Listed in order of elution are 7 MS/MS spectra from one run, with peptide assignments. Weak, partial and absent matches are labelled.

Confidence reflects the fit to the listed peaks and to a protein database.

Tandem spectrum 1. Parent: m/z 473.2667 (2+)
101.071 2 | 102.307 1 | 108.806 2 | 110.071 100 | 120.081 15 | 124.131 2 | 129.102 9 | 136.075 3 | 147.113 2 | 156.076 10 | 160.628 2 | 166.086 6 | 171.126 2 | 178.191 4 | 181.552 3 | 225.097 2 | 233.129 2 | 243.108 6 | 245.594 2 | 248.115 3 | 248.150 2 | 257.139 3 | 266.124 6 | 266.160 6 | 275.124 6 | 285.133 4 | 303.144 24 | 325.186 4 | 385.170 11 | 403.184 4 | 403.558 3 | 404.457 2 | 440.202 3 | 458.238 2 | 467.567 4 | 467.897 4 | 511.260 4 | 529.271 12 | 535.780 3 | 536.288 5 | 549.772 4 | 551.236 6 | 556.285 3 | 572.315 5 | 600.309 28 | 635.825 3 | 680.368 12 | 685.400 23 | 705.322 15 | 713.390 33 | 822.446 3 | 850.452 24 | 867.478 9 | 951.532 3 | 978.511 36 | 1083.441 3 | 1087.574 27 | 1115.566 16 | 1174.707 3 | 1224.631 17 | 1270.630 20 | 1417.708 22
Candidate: no peptide assigned

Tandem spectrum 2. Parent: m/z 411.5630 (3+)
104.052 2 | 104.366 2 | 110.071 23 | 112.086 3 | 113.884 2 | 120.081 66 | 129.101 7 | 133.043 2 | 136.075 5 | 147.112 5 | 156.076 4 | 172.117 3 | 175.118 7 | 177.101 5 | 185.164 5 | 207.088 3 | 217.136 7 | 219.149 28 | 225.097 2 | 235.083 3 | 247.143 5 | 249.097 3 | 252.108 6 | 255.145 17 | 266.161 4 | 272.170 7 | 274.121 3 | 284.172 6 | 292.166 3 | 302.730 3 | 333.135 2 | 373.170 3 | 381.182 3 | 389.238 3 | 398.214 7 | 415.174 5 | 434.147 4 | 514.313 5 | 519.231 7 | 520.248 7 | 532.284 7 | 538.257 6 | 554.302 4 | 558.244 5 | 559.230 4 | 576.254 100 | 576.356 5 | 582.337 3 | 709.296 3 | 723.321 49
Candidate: unassigned

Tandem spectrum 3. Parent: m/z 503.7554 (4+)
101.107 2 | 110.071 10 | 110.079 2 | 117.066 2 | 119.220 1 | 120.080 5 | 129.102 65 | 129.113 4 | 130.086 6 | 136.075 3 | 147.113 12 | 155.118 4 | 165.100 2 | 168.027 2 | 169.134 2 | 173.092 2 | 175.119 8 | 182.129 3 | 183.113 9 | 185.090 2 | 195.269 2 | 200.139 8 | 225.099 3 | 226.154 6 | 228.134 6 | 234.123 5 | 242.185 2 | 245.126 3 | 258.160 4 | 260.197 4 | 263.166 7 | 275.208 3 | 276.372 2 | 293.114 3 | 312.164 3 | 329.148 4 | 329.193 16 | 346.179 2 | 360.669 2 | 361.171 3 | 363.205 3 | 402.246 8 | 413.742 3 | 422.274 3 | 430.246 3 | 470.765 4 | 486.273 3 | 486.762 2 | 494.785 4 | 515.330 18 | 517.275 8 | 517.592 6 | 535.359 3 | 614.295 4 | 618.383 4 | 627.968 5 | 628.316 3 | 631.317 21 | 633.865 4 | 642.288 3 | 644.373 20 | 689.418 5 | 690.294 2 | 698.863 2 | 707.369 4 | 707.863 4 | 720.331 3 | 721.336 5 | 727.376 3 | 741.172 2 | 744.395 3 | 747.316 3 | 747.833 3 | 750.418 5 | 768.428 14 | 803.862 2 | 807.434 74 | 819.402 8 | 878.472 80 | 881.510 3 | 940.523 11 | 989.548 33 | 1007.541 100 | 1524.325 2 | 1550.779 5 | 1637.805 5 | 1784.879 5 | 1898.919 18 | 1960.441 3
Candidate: unidentified

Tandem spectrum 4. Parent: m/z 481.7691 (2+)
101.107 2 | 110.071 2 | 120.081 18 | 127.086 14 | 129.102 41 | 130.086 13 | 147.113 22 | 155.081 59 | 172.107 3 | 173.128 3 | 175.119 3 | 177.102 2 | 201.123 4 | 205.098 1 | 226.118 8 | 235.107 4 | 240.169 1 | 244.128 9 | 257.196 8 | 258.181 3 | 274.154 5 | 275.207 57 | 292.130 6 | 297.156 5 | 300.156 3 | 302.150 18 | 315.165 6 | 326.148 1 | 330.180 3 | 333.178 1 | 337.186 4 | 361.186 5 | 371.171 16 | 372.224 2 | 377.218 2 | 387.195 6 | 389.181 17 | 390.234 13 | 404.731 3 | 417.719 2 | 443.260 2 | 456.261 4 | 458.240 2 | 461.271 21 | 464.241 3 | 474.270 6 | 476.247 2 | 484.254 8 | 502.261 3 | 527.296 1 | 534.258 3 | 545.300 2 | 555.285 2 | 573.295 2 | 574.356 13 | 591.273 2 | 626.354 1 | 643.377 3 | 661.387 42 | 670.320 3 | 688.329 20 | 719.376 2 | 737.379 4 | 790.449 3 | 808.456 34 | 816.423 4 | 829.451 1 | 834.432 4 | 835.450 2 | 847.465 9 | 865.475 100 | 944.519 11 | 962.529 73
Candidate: none found

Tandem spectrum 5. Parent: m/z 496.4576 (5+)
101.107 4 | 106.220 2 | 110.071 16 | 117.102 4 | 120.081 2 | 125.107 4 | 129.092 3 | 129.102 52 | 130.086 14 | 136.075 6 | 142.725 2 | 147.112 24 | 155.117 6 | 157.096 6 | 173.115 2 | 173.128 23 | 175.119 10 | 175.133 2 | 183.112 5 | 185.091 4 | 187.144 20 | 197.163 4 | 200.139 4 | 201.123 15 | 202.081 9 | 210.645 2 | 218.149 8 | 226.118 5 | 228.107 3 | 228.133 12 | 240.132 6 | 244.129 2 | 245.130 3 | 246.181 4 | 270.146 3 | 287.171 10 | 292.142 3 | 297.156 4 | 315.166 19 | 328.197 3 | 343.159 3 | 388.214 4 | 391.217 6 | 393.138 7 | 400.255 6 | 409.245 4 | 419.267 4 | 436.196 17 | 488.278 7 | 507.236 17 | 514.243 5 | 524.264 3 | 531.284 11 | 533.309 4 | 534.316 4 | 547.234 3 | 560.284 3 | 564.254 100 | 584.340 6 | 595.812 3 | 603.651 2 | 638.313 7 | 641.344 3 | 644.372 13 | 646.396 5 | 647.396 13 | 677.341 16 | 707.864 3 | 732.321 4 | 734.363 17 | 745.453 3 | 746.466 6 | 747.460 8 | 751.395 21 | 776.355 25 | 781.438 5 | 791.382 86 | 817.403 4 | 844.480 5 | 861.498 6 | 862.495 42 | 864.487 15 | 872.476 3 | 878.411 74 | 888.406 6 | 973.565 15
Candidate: VQPSPGSVGTHQLASGGHHIEVQR (prob. 85%)
Error: -0.3 ppm
Bond coverage: 8 of 23
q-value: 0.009
Residues whose order the peaks leave open: V1-Q2, P3-H11, Q12-L13, S15-H18, E21-Q23
Marked peaks: 175.12 [y(1)], 531.28 [y(4)], 644.37 [y(5)], 781.44 [y(6)], 391.22 [y(6)++], 560.28 [y(10)++], 595.81 [y(11)++], 228.13 [b(2)], 524.26 [b(11)++], 707.86 [y(13)-NH3++], 200.14 [a(2)], 110.07 [immonium H]

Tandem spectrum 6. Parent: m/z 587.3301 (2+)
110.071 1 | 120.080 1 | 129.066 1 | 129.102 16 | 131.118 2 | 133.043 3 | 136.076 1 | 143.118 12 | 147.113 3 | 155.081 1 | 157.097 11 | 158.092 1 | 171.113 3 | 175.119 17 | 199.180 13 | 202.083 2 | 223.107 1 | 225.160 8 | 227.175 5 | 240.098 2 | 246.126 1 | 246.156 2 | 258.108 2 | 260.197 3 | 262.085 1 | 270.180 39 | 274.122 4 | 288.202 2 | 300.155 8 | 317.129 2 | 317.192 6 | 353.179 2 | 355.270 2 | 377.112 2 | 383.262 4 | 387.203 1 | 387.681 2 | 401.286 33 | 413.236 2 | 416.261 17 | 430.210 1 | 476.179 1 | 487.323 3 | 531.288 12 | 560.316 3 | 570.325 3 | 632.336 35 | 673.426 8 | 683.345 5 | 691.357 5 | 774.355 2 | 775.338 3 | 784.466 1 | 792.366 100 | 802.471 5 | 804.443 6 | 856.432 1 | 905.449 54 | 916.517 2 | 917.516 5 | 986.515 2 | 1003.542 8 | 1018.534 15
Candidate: GLSNESVNLLK (prob. 85%)
Error: +4.7 ppm
Bond coverage: 7 of 10
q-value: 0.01
Residues whose order the peaks leave open: G1-L2, S6-V7, N8-L9
Marked peaks: 147.11 [y(1)], 260.20 [y(2)], 487.32 [y(4)], 673.43 [y(6)], 802.47 [y(7)], 916.52 [y(8)], 1003.54 [y(9)], 171.11 [b(2)], 129.10 [y(1)-H2O], 355.27 [y(3)-H2O], 986.52 [y(9)-NH3], 143.12 [a(2)]

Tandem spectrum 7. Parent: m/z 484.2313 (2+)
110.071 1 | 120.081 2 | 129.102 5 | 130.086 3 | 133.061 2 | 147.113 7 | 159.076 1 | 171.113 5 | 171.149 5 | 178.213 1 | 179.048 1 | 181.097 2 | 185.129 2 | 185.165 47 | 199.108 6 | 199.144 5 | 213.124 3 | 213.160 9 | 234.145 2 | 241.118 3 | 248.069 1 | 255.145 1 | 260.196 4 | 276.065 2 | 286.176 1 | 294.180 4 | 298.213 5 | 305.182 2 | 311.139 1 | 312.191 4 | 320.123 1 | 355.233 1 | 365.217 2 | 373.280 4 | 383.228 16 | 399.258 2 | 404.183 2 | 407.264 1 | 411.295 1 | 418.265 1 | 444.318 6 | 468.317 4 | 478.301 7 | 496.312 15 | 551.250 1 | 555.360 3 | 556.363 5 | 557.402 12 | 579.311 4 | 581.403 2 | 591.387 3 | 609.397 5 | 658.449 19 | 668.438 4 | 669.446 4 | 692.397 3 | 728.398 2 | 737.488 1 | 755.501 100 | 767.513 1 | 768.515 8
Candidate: C[Carbamidomethyl]DDGFILK (prob. 40%)
Marked peaks: 147.11 [y(1)], 260.20 [y(2)], 373.28 [y(3)], 692.40 [y(6)], 276.07 [b(2)], 129.10 [y(1)-H2O], 130.09 [y(1)-NH3], 248.07 [a(2)], 120.08 [immonium F]

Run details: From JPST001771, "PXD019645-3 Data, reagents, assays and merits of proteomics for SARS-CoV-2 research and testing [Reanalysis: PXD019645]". Sample conditions: material: cells. Proteins were proteolysed with trypsin. The experiment used Orbitrap Fusion Lumos as its mass spectrometer.